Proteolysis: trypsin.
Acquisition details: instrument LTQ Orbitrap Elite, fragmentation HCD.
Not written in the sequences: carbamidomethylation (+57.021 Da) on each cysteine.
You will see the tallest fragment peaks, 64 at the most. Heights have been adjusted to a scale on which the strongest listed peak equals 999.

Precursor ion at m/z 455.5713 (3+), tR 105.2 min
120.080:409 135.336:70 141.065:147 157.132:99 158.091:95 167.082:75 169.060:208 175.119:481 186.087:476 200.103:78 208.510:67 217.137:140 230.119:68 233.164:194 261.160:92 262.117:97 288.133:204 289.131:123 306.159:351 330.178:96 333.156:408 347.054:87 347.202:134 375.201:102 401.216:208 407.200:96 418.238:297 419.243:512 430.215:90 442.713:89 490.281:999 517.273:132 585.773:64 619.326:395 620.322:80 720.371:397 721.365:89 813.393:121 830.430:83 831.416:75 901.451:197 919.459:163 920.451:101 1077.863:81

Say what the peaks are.
- 490.281: y4
- 419.243: y3
- 175.119: y1
- 186.087: b2
- 120.080: immonium F
- 333.156: b3
- 720.371: y6
- 619.326: y5
- 306.159: y2
- 169.060: b2-NH3
- 901.451: y8-H2O
- 233.164: int FL-CO
- 919.459: y8
- 517.273: b5
- 289.131: y2-NH3
- 375.201: int NFL
- 262.117: int NF
- 158.091: a2
- 261.160: int FL
- 200.103: int AQ

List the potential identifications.
ANFLAQTEALMR
How sure: 0.99

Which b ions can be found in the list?
b2, b3 and b5.

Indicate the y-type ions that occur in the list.
y1, y2, y3, y4, y5, y6 and y8.